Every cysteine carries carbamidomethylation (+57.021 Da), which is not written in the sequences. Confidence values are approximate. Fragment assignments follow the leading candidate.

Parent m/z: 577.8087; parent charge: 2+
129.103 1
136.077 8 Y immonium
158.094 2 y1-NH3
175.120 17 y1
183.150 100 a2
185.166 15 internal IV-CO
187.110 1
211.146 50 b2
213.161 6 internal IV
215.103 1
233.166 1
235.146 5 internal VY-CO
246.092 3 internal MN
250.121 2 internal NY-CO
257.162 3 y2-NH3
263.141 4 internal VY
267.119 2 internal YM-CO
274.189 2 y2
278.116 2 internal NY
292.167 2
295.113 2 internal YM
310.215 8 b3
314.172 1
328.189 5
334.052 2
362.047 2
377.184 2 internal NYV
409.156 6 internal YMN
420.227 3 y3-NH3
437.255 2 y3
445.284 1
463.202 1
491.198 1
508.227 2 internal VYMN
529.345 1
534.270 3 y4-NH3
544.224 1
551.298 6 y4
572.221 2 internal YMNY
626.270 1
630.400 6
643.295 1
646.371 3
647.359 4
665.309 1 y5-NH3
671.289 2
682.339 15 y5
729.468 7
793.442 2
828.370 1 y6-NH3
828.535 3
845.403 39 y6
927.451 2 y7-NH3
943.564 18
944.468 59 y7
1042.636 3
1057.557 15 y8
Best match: PIVYMNYVR
Assignment confidence: 99%
Other contenders: nothing close
Modifications: none
Monoisotopic mass: 1153.5954 Da
Precursor mass error: +6.4 ppm
Share of listed intensity explained: 84%
Backbone bonds with an ion: 8 of 8
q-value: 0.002

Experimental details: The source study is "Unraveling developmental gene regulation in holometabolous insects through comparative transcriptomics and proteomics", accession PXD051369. Species sampled: Bombyx mori. Conditions of this sample: material: whole animal; time: egg, freshly laid (white); stage: egg. Digestion was done with trypsin. The instrument was Orbitrap Exploris 480, and the fragmentation method was HCD.